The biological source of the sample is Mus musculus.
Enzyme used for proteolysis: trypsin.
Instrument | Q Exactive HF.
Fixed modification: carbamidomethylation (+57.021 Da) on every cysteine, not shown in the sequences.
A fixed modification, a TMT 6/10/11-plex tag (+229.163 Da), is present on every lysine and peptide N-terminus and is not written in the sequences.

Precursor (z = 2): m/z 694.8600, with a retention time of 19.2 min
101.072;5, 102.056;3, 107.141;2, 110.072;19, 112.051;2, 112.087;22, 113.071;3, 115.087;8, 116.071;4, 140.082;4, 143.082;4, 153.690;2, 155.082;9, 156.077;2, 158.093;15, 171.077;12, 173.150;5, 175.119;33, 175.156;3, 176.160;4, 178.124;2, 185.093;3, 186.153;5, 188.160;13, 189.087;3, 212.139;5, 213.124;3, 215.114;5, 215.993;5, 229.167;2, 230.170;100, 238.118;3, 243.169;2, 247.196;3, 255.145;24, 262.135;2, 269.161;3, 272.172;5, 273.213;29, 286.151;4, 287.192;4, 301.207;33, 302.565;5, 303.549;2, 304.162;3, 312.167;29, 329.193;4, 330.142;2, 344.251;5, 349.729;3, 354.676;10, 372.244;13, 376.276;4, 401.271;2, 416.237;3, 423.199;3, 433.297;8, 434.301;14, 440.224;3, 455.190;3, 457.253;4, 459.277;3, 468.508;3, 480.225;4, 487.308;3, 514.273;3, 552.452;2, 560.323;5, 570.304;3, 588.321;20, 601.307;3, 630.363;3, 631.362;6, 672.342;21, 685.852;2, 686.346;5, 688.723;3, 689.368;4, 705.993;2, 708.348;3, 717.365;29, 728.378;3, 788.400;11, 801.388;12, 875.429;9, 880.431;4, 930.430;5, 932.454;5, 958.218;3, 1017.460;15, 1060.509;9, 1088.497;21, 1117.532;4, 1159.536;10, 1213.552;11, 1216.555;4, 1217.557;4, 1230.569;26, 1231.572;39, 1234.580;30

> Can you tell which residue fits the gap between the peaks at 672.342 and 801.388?
The interval measures 129.046 and matches glutamate (E), residue mass 129.043.

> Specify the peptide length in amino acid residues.
A total of 12 residues.

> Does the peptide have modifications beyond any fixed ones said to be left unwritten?
No, none to report.

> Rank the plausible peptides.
{"AASEEASGQGPR": "probable"}

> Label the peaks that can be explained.
101.072 (imm. Q) | 102.056 (imm. E) | 112.087 (imm. R-17) | 155.082 (int GP) | 158.093 (y1-17) | 175.119 (y1) | 230.170 (tag ion) | 255.145 (y2-17) | 272.172 (y2) | 273.213 (a1) | 301.207 (b1) | 312.167 (y3-17) | 329.193 (y3) | 330.142 (int SGQG) | 344.251 (a2) | 372.244 (b2) | 440.224 (y4-17) | 457.253 (y4) | 459.277 (b3) | 514.273 (y5) | 560.323 (a4) | 570.304 (b4-18) | 588.321 (b4) | 601.307 (y6) | 672.342 (y7) | 685.852 (prec-18^2) | 686.346 (prec-17^2) | 689.368 (a5) | 717.365 (b5) | 788.400 (b6) | 801.388 (y8) | 875.429 (b7) | 930.430 (y9) | 932.454 (b8) | 1017.460 (y10) | 1060.509 (b9) | 1088.497 (y11) | 1117.532 (b10)

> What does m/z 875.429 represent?
That peak, m/z 875.429, is b7: the first 7 residues (AASEEAS), charge 1+.

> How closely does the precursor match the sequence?
Theoretical m/z 694.8520; mass error +11.5 ppm.

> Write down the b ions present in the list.
b1, b2, b3, b4, b5, b6, b7, b8, b9 and b10.

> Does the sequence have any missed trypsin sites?
There are none.